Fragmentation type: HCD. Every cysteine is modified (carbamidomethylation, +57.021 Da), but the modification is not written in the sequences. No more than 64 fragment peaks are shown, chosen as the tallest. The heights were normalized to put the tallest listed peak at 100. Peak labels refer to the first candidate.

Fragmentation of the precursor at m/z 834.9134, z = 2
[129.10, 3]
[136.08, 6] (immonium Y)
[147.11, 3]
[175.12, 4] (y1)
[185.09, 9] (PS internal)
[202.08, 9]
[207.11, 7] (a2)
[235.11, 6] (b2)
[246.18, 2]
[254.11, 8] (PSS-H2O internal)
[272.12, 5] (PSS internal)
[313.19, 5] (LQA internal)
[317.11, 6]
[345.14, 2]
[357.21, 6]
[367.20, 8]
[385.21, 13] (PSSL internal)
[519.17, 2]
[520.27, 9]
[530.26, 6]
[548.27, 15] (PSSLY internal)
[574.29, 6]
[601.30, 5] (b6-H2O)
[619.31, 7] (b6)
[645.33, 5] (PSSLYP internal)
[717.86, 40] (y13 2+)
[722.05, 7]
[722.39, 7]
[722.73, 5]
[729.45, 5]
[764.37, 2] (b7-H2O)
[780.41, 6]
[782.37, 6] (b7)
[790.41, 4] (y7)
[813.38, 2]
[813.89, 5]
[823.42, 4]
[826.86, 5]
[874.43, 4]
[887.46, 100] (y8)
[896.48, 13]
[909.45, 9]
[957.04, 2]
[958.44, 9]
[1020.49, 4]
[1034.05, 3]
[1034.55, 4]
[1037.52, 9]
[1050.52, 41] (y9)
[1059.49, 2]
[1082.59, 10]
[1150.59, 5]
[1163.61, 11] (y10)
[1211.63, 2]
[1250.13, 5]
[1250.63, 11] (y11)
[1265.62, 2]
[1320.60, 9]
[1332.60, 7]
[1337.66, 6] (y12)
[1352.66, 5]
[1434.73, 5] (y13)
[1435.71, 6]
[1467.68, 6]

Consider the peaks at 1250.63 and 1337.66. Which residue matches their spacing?
Gap: 87.03 | Match: serine (S) | Residue mass: 87.03

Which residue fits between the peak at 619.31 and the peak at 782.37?
Observed difference: 163.06. Matching residue: tyrosine (Y). Residue mass: 163.06.

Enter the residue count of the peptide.
It has 15 residues.

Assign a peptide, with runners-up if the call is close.
* YAPSSLYPSSLQAER	0.99

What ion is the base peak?
You are looking at y8 at m/z 887.46, which corresponds to the last 8 residues (PSSLQAER), charge 1+.

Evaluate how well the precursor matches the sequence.
The theoretical value, m/z 834.9150, yields a relative error of -1.9 ppm.

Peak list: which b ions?
b2, b6 and b7.

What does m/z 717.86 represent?
The signal at m/z 717.86 is annotated y13 2+: the last 13 residues (PSSLYPSSLQAER), charge 2+.